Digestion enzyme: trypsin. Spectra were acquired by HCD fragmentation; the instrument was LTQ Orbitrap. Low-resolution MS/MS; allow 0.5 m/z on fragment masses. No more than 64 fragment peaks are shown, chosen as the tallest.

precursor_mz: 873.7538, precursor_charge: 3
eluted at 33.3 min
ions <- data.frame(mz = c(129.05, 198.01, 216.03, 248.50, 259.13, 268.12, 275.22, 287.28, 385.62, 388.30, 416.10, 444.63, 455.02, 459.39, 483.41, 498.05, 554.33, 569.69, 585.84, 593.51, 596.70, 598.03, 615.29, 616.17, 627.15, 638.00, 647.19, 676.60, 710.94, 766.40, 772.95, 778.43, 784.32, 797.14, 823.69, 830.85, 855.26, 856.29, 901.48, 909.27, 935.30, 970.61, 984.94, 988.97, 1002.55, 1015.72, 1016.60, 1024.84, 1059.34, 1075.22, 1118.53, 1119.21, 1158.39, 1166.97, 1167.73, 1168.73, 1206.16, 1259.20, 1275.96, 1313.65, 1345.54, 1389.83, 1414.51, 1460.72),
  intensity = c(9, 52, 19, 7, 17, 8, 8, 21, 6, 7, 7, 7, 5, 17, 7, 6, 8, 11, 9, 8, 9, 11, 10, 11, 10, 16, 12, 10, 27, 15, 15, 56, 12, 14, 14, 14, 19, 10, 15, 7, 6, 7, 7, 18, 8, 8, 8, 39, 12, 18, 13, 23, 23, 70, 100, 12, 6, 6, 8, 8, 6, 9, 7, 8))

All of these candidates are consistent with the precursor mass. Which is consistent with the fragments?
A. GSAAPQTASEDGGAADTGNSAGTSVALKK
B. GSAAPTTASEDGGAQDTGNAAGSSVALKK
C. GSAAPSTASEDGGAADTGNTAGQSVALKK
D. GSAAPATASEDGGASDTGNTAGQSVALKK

The answer is C, GSAAPSTASEDGGAADTGNTAGQSVALKK.

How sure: 99%
Peaks accounted for: 275.22 y2, 388.30 y3, 459.39 y4, 416.10 y8++, 901.48 y9, 1002.55 y10, 638.00 y13++, 1389.83 y14, 1460.72 y15, 766.40 y16++, 823.69 y18++, 988.97 y21++, 1024.84 y22++, 1075.22 y23++, 1118.53 y24++, 1166.97 y25++, 778.43 y25+++, 216.03 b3, 287.28 b4, 616.17 b15++, 1345.54 b16, 1015.72 y22-H2O++, 198.01 b3-H2O, 554.33 b7-H2O, 259.13 a4